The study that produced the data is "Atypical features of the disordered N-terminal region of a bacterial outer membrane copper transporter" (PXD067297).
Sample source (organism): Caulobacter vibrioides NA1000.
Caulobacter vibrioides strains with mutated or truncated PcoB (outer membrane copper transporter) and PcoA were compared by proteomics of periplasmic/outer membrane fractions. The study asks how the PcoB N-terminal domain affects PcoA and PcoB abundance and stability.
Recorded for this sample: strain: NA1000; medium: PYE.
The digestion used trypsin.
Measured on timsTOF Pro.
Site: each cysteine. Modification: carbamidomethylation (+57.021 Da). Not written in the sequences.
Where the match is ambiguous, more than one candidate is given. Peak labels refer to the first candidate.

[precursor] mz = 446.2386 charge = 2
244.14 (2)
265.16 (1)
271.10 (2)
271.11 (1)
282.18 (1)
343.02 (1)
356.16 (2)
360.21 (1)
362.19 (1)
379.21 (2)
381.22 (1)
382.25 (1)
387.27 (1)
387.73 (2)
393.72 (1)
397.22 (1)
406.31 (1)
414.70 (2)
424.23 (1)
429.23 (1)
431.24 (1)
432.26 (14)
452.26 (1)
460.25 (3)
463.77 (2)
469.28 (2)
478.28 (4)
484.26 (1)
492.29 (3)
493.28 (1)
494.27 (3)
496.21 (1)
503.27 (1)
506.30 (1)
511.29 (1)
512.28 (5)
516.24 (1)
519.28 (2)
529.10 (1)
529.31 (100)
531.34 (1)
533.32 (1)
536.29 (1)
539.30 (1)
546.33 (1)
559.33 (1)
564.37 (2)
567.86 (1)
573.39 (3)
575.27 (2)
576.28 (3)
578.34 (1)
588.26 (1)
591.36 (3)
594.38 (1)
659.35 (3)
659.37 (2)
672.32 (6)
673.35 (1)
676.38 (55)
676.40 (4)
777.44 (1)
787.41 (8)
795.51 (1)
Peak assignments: y2-18 = 244.14; y5^2 = 265.16; y7-18^2 = 393.72; y4 = 432.26; y5-18 = 511.29; y5-17 = 512.28; y5 = 529.31; y6-17 = 659.35; y6 = 676.38; y7-17 = 787.41
Interpretation: SQFPGLSR
ID confidence: 90%
Mass error: +1.8 ppm | Bonds covered: 3 of 7 | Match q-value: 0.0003 | Protein match: 6-carboxy-5,6,7,8-tetrahydropterin synthase (CCNA_03260, A0A0H3CB73) | Position in protein: 98-105 | Order not fixed by the main ion series: S1-Q2, G5-R8
Likely interfering peptide: HGIAIVAPDTSPR/3 at m/z 445.24, with b4 = 379.21; y4 = 460.25; b5 = 492.29; b6 = 591.36